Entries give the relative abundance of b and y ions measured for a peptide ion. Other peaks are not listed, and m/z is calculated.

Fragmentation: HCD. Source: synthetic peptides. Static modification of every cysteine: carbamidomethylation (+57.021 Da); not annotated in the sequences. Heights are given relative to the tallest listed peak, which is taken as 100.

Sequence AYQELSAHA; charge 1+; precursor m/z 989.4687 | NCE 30
(227.1139, 100) [y2]
(298.1510, 30) [y3]
(363.1663, 20) [b3]
(385.1830, 52) [y4]
(492.2089, 33) [b4]
(498.2671, 25) [y5]
(605.2930, 14) [b5]
(627.3097, 13) [y6]
(692.3250, 14) [b6]
(900.4210, 19) [b8]

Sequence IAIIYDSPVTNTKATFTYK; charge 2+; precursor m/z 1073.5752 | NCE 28
(185.1284, 5) [b2]
(298.2125, 19) [b3]
(310.1761, 3) [y2]
(411.2238, 3) [y3]
(411.2966, 6) [b4]
(558.2922, 3) [y4]
(574.3599, 2) [b5]
(659.3399, 2) [y5]
(685.8694, 2) [y12++]
(689.3868, 3) [b6]
(729.3854, 5) [y13++]
(730.3770, 3) [y6]
(776.4189, 3) [b7]
(786.8989, 2) [y14++]
(858.4720, 1) [y7]
(868.4305, 7) [y15++]
(924.9725, 9) [y16++]
(959.5197, 2) [y8]
(981.5146, 5) [y17++]
(1017.0331, 2) [y18++]
(1073.5878, 100) [b10]
(1174.6102, 3) [y10]
(1370.7314, 11) [y12]
(1457.7634, 6) [y13]
(1572.7904, 4) [y14]
(1735.8538, 3) [y15]

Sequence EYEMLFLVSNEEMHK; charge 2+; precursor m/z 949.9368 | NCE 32
(147.1128, 7) [y1]
(284.1717, 26) [y2]
(293.1132, 27) [b2]
(415.2122, 21) [y3]
(422.1558, 80) [b3]
(544.2548, 8) [y4]
(553.1963, 19) [b4]
(666.2803, 15) [b5]
(787.3403, 16) [y6]
(813.3488, 15) [b6]
(874.3723, 100) [y7]
(973.4407, 78) [y8]
(1086.5248, 80) [y9]
(1233.5933, 84) [y10]
(1346.6772, 26) [y11]

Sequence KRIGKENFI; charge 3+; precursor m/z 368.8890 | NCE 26
(132.1019, 72) [y1]
(279.1703, 12) [y2]
(285.2033, 4) [b2]
(292.2056, 3) [b5++]
(356.7269, 8) [b6++]
(413.7483, 29) [b7++]
(455.3089, 9) [b4]
(487.2825, 100) [b8++]
(488.7823, 7) [y8++]
(583.4039, 4) [b5]
(712.4464, 5) [b6]
(820.4564, 1) [y7]
(826.4894, 3) [b7]